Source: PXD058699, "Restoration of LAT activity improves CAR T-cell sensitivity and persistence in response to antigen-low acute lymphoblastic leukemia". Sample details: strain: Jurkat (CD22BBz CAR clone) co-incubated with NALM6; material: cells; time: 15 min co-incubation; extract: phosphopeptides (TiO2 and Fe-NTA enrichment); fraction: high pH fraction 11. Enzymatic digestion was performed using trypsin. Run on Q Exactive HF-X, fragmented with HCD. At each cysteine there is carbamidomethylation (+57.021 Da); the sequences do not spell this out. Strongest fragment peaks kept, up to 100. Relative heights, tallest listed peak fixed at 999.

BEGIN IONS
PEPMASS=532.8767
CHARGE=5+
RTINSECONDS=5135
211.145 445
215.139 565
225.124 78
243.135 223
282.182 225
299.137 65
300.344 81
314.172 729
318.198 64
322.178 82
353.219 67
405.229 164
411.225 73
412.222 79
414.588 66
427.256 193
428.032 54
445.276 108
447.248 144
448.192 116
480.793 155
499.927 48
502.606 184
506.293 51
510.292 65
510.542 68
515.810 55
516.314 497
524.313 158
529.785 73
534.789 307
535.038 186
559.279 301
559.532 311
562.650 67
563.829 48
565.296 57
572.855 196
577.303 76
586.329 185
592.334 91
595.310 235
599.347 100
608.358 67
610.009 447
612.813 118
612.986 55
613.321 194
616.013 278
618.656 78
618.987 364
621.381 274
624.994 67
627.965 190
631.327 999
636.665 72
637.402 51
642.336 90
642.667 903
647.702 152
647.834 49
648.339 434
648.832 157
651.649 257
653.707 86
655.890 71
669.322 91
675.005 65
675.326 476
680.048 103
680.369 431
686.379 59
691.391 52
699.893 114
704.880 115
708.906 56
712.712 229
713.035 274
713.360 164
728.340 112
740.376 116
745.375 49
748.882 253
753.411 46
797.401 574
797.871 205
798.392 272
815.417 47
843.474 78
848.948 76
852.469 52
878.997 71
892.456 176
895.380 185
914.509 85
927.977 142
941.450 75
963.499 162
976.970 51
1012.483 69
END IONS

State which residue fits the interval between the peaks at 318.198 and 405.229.
The observed gap, 87.031, agrees with the residue mass of serine (S), 87.032.

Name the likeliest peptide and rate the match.
ALELPLAASSIPR[Label:13C(6)]PR[Label:13C(6)]T[Phospho]PS[Phospho]PESHR[Label:13C(6)]
Match probability: 95%
Alternative assignments: none

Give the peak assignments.
282.182 = internal PLA | 314.172 = b(3) | 318.198 = y(2) | 353.219 = internal PLAA | 405.229 = y(3) | 427.256 = b(4) | 448.192 = y(7) 2+ | 506.293 = b(5)-H2O | 524.313 = b(5) | 613.321 = y(5)-H2O | 627.965 = y(15) 3+ | 631.327 = y(5) | 637.402 = b(6) | 651.649 = y(16) 3+ | 675.326 = y(17) 3+ | 745.375 = y(19) 3+ | 748.882 = y(12)-H3PO4 2+ | 797.401 = y(7)-H3PO4 | 797.871 = y(12) 2+ | 848.948 = y(14)-H3PO4 2+ | 892.456 = y(15)-H3PO4 2+ | 895.380 = y(7) | 927.977 = y(16)-H3PO4 2+ | 941.450 = y(15) 2+ | 963.499 = y(17)-H3PO4 2+ | 976.970 = y(16) 2+ | 1012.483 = y(17) 2+

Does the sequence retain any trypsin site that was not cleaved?
No, none.

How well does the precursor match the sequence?
Expected m/z 532.8749; deviation +3.3 ppm.

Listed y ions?
y2, y3, y5, y7, y12, y15, y16, y17 and y19.